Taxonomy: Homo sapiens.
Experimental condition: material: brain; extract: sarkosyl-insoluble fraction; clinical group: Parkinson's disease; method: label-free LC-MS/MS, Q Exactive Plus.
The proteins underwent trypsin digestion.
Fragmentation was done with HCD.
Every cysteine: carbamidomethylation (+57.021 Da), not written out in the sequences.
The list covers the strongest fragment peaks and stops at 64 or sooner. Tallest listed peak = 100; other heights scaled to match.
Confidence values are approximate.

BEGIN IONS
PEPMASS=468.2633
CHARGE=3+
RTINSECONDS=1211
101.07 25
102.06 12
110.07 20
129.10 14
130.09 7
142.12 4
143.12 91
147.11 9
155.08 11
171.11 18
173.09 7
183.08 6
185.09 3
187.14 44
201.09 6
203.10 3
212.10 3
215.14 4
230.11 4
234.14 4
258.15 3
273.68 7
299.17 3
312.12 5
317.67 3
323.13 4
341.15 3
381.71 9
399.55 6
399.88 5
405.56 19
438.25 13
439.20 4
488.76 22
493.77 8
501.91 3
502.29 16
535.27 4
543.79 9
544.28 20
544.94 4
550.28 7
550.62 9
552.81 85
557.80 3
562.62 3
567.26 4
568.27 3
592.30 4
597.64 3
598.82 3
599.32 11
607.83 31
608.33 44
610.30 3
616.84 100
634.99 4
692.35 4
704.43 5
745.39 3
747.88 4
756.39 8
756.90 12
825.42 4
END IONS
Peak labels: 147.11 is y1 +K, 273.68 is y4(2+) +SRR, 381.71 is y6(2+) +SE, 438.25 is y7(2+) +L, 502.29 is y8(2+) +Q, 552.81 is y9(2+) +T, 616.84 is y10(2+) +Q, 171.11 is b2 +GL, 299.17 is b3 +Q, 129.10 is y1-H2O, 130.09 is y1-NH3, 745.39 is y6-NH3, 493.77 is y8-NH3(2+), 607.83 is y10-H2O(2+), 608.33 is y10-NH3(2+), 143.12 is a2, 212.10 is QT-H2O internal, 230.11 is QT internal, 101.07 is immonium Q, 102.06 is immonium E
Interpretation: GLQTQLSESRRK
P(correct): 99%
Modifications: none
Calculated mass: 1401.7688 Da
Error: -0.5 ppm
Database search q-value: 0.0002
Organism: Homo sapiens